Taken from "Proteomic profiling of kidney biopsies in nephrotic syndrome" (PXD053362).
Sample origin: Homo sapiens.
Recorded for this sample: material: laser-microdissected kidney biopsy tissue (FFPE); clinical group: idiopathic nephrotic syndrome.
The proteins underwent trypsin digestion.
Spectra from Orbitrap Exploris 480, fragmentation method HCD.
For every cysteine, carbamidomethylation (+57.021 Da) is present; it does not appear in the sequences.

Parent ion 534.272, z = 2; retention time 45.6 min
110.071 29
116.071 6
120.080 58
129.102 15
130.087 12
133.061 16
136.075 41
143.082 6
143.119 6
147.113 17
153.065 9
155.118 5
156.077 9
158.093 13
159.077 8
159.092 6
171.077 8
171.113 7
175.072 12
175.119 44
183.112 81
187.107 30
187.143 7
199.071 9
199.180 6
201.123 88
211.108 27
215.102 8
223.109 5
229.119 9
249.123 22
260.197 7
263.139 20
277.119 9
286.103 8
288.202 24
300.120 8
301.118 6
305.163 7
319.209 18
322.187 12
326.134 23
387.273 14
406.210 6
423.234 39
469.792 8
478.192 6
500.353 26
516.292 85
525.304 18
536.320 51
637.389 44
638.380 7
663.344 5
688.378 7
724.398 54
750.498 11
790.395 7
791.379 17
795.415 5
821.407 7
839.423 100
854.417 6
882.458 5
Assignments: 175.12: y1+ +R; 322.19: y2+ +F; 423.23: y3+ +T; 536.32: y4+ +L; 724.40: y6+ +ST; 839.42: y7+ +D; 229.12: b2+ +EV; 158.09: y1-NH3+; 305.16: y2-NH3+; 406.21: y3-NH3+; 821.41: y7-H2O+; 211.11: b2-H2O+; 326.13: b3-H2O+; 201.12: a2+; 187.11: internal-VD-CO; 215.10: internal-VD; 249.12: internal-TF; 120.08: immonium F
Peptide: EVDSTLTFR 0.99
PTMs: none; Chemical formula: C46H74N12O17; Calculated mass: 1066.5295 Da; Intensity explained: 46%; Bond coverage: 6 of 8; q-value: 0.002; Protein's organism: Homo sapiens; Precursor neutral mass: 1066.529 Da; Cleavage: one end was not made by the enzyme